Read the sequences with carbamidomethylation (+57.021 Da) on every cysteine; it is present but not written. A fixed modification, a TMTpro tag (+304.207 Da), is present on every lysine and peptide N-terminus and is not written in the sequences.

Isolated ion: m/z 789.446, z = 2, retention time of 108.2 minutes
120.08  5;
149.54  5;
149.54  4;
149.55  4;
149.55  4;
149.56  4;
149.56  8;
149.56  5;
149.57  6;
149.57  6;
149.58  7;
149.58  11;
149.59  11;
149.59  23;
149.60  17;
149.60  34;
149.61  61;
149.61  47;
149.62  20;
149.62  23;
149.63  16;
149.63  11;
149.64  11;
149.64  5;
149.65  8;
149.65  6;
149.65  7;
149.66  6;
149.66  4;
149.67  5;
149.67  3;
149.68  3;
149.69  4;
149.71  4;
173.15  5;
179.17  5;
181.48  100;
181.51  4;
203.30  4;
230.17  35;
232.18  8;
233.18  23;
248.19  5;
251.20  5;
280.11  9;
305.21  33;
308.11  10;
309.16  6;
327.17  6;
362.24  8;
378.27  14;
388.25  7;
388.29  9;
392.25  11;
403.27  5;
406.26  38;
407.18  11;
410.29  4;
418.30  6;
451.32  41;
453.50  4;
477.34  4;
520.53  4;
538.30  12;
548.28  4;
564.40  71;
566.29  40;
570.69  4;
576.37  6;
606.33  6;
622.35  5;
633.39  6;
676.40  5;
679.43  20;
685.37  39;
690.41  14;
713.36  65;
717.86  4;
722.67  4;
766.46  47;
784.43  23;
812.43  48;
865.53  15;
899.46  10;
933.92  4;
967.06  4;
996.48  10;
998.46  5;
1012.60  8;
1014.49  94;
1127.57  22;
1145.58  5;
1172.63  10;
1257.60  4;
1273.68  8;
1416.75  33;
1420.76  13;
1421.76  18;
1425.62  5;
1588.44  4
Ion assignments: 451.32: y1, 564.40: y2, 679.43: y3, 766.46: y4, 865.53: y5, 1012.60: y6, 1172.63: y7, 406.26: b1, 566.29: b2, 713.36: b3, 812.43: b4, 899.46: b5, 1014.49: b6, 1127.57: b7, 548.28: b2-H2O, 996.48: b6-H2O, 378.27: a1, 538.30: a2, 685.37: a3, 784.43: a4, 280.11: int CF-CO, 308.11: int CF, 407.18: int CFV, 120.08: imm(F), 305.21: cleaved tag
Call: TCFVSDLK
How sure: very high
Formula: C58[13C]14H118N12[15N]4O20S | Matched intensity: 46% | Cleavages seen: 7 of 7

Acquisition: The study covers Homo sapiens and Mus musculus. Sample details: run type: fraction series; material: hippocampus; tmt channels: wild type and Crbn knockout mice (4 each); fraction: 14. The peptides result from digestion with trypsin. Instrument: Orbitrap Eclipse (fragmentation by HCD).